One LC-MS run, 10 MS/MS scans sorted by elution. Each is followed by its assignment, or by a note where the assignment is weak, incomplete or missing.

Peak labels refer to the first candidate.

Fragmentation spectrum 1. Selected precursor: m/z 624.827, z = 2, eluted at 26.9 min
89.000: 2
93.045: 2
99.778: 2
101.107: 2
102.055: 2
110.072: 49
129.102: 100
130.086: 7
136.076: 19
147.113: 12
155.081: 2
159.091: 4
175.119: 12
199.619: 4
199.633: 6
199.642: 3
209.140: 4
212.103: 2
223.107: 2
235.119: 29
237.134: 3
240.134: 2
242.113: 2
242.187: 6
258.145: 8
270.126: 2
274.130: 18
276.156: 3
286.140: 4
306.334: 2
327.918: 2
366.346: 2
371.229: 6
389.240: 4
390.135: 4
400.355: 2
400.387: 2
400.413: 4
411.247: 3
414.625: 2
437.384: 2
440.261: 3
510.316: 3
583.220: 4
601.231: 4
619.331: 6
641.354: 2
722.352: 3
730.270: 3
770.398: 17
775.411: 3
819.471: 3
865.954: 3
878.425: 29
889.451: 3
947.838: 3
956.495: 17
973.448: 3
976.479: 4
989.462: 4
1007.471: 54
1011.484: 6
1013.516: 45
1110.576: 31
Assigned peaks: y1 (175.119) | y3 (411.247) | y4 (510.316) | y5 (641.354) | y6 (770.398) | y8 (956.495) | y9 (1013.516) | y10 (1110.576) | b2 (235.119) | b3-18 (274.130) | internal PGS (242.113) | imm E (102.055) | imm H (110.072)
Best hit: HPGSVEMVHVR at M+1 (90%)
Matched intensity: 38% | Observed mass: 1247.639 Da (M+1 peak)

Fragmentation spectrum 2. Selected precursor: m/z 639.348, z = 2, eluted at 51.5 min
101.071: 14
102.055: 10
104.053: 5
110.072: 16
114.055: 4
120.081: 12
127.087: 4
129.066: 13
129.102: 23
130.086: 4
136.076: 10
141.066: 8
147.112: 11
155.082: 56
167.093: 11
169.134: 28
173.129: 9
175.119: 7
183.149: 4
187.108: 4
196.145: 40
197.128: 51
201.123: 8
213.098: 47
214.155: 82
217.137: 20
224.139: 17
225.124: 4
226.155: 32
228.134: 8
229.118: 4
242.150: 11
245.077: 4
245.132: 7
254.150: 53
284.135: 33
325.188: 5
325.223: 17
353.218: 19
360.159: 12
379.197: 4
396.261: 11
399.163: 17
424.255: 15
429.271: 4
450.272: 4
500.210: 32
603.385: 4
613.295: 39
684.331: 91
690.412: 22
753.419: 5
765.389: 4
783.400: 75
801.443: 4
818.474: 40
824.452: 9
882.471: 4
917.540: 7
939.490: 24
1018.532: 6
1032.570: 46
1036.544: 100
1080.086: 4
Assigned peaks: y1 (213.098) | y2 (284.135) | y3 (399.163) | y4 (500.210) | y5 (613.295) | y6 (684.331) | y7 (783.400) | y8 (882.471) | y9 (939.490) | y10 (1036.544) | b2 (242.150) | y7-18 (765.389) | y10-18 (1018.532) | b2-18 (224.139) | b2-17 (225.124) | b4-17 (379.197) | a1 (101.071) | a2 (214.155) | internal PG-28 (127.087) | internal PG (155.082) | internal PGV (254.150) | internal PGVV (353.218) | internal PGVVA (424.255) | imm H (110.072)
Best hit: QLPGVVALTDAH(cam) (90%)
Matched intensity: 59% | Observed mass: 1276.681 Da

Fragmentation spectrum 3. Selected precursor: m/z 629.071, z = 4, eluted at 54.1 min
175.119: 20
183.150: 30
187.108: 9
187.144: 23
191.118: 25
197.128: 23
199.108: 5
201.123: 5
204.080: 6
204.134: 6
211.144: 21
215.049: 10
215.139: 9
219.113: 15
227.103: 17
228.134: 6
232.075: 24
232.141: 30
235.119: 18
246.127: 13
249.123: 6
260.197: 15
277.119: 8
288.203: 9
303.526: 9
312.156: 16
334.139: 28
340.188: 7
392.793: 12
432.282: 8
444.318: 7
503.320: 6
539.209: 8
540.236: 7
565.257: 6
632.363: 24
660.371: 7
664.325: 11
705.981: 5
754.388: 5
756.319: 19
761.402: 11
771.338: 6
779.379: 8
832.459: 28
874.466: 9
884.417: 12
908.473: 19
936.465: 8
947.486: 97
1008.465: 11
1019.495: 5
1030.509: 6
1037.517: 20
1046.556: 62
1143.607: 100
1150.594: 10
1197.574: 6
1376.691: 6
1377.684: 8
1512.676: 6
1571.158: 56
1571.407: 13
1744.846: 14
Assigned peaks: y2 (260.197) | y4 (432.282) | y5 (503.320) | y6 (632.363) | y7 (761.402) | y8 (908.473) | y9 (1037.517) | y10 (1150.594) | y12 (1376.691) | b2 (232.075) | b9 (1008.465) | y9-18 (1019.495) | a2 (204.080) | y12 iso1 (1377.684)
Best hit: AC(cam)LPHMQAVKPEIEFEEATAIK at M+1 (99%)
Matched intensity: 16% | Observed mass: 2512.255 Da (M+1 peak)

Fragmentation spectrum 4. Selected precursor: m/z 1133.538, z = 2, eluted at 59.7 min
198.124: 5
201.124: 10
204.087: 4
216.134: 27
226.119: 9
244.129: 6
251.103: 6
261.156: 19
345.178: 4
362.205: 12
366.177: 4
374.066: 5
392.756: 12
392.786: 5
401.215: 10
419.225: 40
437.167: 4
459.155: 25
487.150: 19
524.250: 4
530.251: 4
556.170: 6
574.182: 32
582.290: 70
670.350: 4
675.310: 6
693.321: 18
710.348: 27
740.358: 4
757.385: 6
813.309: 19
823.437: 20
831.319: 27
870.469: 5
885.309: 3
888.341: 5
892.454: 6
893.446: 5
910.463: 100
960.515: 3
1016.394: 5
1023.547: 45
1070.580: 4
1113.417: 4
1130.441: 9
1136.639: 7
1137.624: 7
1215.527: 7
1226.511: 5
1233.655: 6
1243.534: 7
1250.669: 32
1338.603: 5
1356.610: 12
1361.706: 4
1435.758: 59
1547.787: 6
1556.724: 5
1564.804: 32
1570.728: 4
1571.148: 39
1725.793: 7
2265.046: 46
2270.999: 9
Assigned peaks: y2 (261.156) | y3 (362.205) | y4 (419.225) | y5 (582.290) | y6 (710.348) | y7 (823.437) | y8 (910.463) | y9 (1023.547) | y10 (1136.639) | y11 (1250.669) | y13 (1435.758) | y14 (1564.804) | b3 (374.066) | b4 (487.150) | b5 (574.182) | b7 (831.319) | b8 (888.341) | b9 (1016.394) | b10 (1130.441) | b11 (1243.534) | b12 (1356.610) | b14 (1556.724) | y2-17 (244.129) | y3-17 (345.178) | y4-18 (401.215) | y6-17 (693.321) | y8-18 (892.454) | y8-17 (893.446) | y11-17 (1233.655) | y12-17 (1361.706) | y14-17 (1547.787) | b5-18 (556.170) | b7-18 (813.309) | b10-17 (1113.417) | b11-17 (1226.511) | b12-18 (1338.603) | a4 (459.155) | a11 (1215.527) | internal SK-18 (198.124) | internal IS (201.124) | internal SK (216.134)
Best hit: C(pyrocam)DDISKEGQNIISLQYGTNK (70%)
Observed mass: 2265.061 Da

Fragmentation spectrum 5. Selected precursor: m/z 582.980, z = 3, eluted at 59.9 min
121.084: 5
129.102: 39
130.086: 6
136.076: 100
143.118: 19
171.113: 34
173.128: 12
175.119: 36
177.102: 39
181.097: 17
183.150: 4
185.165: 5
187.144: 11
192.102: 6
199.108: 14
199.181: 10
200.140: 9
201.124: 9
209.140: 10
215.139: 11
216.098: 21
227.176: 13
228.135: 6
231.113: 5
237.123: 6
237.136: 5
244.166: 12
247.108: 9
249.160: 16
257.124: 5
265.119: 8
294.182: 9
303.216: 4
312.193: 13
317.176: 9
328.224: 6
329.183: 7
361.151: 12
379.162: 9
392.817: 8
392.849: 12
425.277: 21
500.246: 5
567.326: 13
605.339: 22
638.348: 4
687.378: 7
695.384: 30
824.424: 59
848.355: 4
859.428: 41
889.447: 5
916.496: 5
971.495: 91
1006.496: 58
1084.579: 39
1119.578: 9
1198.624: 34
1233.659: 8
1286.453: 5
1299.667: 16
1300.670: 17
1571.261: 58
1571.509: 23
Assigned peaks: y1 (175.119) | y2 (303.216) | y4 (567.326) | y5 (695.384) | y6 (824.424) | y7 (971.495) | y8 (1084.579) | y9 (1198.624) | y10 (1299.667) | b2 (171.113) | a2 (143.118) | internal NL-28 (200.140) | internal TN (216.098) | internal NL (228.135) | internal YT-28 (237.123) | internal YT-18 (247.108) | internal YT (265.119) | internal TNL (329.183) | internal YTN-18 (361.151) | internal YTN (379.162) | imm Y (136.076) | y10 iso1 (1300.670)
Best hit: LGIYTNLFEQYTKR at M+1 (99%)
Matched intensity: 50% | Observed mass: 1745.918 Da (M+1 peak)

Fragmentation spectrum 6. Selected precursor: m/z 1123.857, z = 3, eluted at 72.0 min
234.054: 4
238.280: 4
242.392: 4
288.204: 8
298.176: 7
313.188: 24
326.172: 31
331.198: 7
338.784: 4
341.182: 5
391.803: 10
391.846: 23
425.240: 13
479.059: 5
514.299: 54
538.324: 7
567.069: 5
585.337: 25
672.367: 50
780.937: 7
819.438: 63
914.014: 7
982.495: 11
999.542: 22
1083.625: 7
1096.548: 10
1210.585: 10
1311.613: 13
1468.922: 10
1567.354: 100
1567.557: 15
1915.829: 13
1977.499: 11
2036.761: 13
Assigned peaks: y2 (288.204) | y4 (514.299) | y5 (585.337) | y6 (672.367) | y7 (819.438) | y8 (982.495) | y9 (1096.548) | y10 (1210.585) | b4-18 (341.182) | internal SLP (298.176) | internal LPD (326.172) | internal PDIV (425.240) | internal PDIVL (538.324)
Best hit: ASSLPDIVLTGFGHESDSDETNNYFSAPELR at M+1 (90%)
Matched intensity: 49% | Observed mass: 3368.549 Da (M+1 peak)

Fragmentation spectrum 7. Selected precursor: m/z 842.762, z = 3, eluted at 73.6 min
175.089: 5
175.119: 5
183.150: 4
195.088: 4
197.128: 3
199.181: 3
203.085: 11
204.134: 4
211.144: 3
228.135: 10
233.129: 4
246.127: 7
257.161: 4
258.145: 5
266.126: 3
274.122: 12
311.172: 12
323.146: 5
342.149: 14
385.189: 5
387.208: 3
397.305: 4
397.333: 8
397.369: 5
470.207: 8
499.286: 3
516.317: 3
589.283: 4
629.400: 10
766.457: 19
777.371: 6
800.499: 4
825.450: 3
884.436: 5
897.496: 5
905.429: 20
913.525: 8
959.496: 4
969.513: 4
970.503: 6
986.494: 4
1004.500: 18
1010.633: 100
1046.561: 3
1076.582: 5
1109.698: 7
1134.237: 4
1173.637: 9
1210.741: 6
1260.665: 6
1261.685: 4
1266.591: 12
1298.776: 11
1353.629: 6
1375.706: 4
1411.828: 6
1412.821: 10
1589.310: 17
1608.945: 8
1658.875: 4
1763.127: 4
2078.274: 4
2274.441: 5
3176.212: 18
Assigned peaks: y4 (516.317) | y5 (629.400) | y6 (766.457) | y7 (913.525) | y8 (1076.582) | y9 (1173.637) | y10 (1260.665) | y11 (1375.706) | b3 (342.149) | b4 (470.207) | b7 (777.371) | b8 (905.429) | b9 (1004.500) | b11 (1266.591) | b12 (1353.629) | y2-18 (257.161) | y2-17 (258.145) | y4-17 (499.286) | b9-18 (986.494) | internal GHQ (323.146)
Best hit: C(pyrocam)VVQIGHQVFDSPYFHIQLQK (35%)
Observed mass: 2525.264 Da

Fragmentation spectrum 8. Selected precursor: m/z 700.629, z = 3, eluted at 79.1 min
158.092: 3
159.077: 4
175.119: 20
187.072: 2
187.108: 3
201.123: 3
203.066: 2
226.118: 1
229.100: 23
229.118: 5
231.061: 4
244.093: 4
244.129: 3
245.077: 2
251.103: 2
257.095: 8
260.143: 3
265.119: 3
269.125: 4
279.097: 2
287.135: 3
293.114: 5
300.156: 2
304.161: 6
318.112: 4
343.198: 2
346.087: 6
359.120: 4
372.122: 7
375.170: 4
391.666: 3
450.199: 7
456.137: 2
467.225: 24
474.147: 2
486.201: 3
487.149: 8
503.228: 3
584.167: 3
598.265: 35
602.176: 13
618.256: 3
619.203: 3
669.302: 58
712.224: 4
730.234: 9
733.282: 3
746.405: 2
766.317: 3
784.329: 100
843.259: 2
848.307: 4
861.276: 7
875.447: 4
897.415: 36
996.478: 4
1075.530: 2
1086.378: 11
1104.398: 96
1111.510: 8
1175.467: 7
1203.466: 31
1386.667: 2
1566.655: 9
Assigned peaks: y1 (175.119) | y2 (304.161) | y3 (467.225) | y4 (598.265) | y5 (669.302) | y6 (784.329) | y7 (897.415) | y8 (996.478) | y9 (1111.510) | b2 (257.095) | b3 (372.122) | b4 (487.149) | b5 (602.176) | b6 (730.234) | b7 (861.276) | b9 (1104.398) | b10 (1203.466) | y1-17 (158.092) | y2-17 (287.135) | y3-17 (450.199) | y6-18 (766.317) | b5-18 (584.167) | b6-18 (712.224) | b7-18 (843.259) | b9-18 (1086.378) | a2 (229.100) | a10 (1175.467) | internal DA-28 (159.077) | internal DA (187.072) | internal LD-28 (201.123) | internal DD-28 (203.066) | internal LD (229.118) | internal DD (231.061) | internal DQ (244.093) | internal KD (244.129) | internal MK (260.143) | internal YE-28 (265.119) | internal YE (293.114) | internal IDA (300.156) | internal DAM (318.112) | internal KDV (343.198) | internal DDD (346.087) | internal DDQ (359.120) | internal MKD (375.170) | internal DDDQ (474.147) | internal DQMK (503.228)
Best hit: C(pyrocam)LDDDQMKDVIDAMYER (75%)
Observed mass: 2098.865 Da

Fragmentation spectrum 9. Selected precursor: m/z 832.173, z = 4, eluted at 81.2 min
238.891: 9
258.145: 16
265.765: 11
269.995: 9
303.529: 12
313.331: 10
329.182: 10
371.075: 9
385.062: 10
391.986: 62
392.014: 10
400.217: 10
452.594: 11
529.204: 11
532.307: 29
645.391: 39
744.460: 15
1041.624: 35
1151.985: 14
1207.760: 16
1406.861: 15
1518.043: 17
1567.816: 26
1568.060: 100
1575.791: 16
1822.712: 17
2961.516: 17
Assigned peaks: y5 (532.307) | y6 (645.391) | y7 (744.460) | y10 (1041.624) | b3 (329.182) | y5-17(2+) (258.145) | internal LTNA (400.217)
Best hit: TNLTEEELYEIEKQEFETGPLSVLTNAVK at M+1 (55%)
Observed mass: 3324.663 Da (M+1 peak)

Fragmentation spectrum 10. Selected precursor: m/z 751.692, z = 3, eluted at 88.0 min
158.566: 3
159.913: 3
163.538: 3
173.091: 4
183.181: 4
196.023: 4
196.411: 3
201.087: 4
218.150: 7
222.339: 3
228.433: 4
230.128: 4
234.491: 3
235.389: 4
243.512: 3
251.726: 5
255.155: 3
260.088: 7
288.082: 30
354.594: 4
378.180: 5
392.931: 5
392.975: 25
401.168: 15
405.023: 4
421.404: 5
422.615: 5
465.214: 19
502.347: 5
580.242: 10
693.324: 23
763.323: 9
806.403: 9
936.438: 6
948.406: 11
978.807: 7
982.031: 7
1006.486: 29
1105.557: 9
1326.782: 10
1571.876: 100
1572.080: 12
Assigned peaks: y2 (218.150) | y3 (378.180) | y4 (465.214) | y5 (580.242) | y6 (693.324) | y7 (806.403) | y9 (1006.486) | y10 (1105.557) | b2 (288.082) | b3 (401.168) | b6 (763.323) | b8 (948.406) | a2 (260.088) | internal AE-28 (173.091) | internal AE (201.087)
Best hit: (cam)-DDLFNTNASIVAELIDSC(cam)AK (75%)
Observed mass: 2252.054 Da

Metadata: Sample origin: Schistosoma mansoni. Sample details: material: esophageal fragment; time: adult, 45 days after mouse infection. Proteolysis was carried out with trypsin.